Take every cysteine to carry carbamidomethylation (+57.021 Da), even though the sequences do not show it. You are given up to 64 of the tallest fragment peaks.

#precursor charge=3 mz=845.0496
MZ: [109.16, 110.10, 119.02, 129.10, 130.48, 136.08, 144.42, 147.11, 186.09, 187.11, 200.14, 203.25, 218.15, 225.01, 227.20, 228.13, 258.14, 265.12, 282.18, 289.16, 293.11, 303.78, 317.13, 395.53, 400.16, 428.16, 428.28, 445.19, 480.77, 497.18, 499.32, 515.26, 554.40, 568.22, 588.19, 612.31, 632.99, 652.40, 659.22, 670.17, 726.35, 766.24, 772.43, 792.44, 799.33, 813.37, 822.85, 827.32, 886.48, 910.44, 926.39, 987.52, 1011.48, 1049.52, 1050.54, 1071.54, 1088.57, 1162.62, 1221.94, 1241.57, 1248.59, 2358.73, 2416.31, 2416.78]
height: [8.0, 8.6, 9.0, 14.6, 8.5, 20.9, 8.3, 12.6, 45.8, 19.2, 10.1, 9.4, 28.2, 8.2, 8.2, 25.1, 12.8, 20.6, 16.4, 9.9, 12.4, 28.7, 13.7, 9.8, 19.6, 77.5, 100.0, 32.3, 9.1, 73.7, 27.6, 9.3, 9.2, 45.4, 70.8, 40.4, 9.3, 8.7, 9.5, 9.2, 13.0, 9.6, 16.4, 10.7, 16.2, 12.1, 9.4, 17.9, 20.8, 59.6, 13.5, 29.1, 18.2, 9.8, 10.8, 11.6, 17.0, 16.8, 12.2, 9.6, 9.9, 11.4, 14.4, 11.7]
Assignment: YESSM(ox)NVVSNASCTTNCLAPIAK
Chance of being right: 99%
Modified residues: oxidation on M5 | Elemental formula: C103H169N29O39S3 | Theoretical neutral mass: 2532.1295 Da | Cleavages seen: 12 of 22 | Precursor neutral mass: 2532.127 Da
Fragment annotation: [(428.28, "y4"), (987.52, "y9"), (218.15, "y2"), (499.32, "y5"), (136.08, "Y immonium"), (886.48, "y8"), (265.12, "a2"), (827.32, "b7"), (1088.57, "y10"), (772.43, "y7"), (282.18, "LAP internal"), (799.33, "a7"), (129.10, "y1-18"), (926.39, "b8"), (147.11, "y1"), (293.11, "b2"), (1071.54, "y10-17"), (200.14, "y2-18"), (1248.59, "y11")]

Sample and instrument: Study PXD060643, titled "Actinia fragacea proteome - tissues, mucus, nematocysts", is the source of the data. Biological source: Actinia fragacea. Sample conditions: extract: SDT buffer protein extract, trypsin digest. Digested with trypsin. Instrument = Q Exactive HF; fragmentation = HCD.